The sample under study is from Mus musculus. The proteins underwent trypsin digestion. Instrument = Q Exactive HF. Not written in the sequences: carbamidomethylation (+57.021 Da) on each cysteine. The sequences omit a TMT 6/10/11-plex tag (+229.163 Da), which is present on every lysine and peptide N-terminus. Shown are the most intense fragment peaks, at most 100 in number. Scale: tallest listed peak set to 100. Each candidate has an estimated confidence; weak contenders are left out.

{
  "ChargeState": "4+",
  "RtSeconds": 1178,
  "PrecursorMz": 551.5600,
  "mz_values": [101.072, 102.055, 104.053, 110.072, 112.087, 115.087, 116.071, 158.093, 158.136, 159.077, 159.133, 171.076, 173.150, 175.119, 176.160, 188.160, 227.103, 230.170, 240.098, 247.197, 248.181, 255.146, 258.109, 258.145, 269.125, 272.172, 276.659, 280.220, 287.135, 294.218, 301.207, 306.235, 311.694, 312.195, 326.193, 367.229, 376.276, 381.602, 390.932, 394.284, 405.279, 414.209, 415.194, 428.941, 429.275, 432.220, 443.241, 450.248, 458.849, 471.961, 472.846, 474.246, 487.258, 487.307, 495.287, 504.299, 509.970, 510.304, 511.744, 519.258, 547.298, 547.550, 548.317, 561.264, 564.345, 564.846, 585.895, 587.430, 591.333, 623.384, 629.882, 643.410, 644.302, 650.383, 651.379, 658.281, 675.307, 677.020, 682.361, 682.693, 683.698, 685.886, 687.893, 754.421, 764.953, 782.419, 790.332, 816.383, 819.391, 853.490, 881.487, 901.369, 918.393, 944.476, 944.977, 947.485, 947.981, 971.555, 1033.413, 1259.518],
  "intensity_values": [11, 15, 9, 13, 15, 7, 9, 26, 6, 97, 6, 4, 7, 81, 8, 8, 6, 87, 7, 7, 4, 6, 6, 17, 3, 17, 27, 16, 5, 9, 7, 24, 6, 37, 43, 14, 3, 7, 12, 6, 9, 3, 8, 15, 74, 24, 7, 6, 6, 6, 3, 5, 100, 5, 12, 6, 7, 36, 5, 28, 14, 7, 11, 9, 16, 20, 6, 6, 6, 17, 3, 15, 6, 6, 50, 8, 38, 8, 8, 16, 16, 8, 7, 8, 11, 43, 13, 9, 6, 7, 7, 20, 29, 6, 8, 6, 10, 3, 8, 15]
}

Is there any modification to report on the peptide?
No, none.

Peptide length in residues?
Number of residues: 12.

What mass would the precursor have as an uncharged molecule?
Using (m/z − 1.00728) × 4, the mass is 2202.211 Da.

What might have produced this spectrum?
1. KKPEDQDNEQER: 0.90

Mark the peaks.
175.119 (y1), 432.220 (y3), 561.264 (y4), 675.307 (y5), 790.332 (y6), 918.393 (y7), 1033.413 (y8), 1259.518 (y10), 587.430 (b1), 294.218 (b1²⁺), 472.846 (b2²⁺), 585.895 (b4²⁺), 390.932 (b4³⁺), 643.410 (b5²⁺), 429.275 (b5³⁺), 471.961 (b6³⁺), 764.953 (b7²⁺), 510.304 (b7³⁺), 548.317 (b8³⁺), 591.333 (b9³⁺), 158.093 (y1-NH3), 287.135 (y2-NH3), 414.209 (y3-H2O), 415.194 (y3-NH3), 658.281 (y5-NH3), 901.369 (y7-NH3), 547.298 (precursor-NH3⁴⁺), 101.072 (Imm-Q), 102.055 (Imm-E), 112.087 (Imm-R-NH3), 230.170 (whole tag), 547.550 (precursor-NH3⁴⁺ iso1)

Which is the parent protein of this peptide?
RNA polymerase II subunit A C-terminal domain phosphatase (Ctdp1, Q7TSG2), residues 868 to 879.

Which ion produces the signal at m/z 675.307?
Ion y5 is the peak at m/z 675.307: the last 5 residues (NEQER), charge 1+.

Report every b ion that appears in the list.
b1, b2, b4, b5, b6, b7, b8 and b9.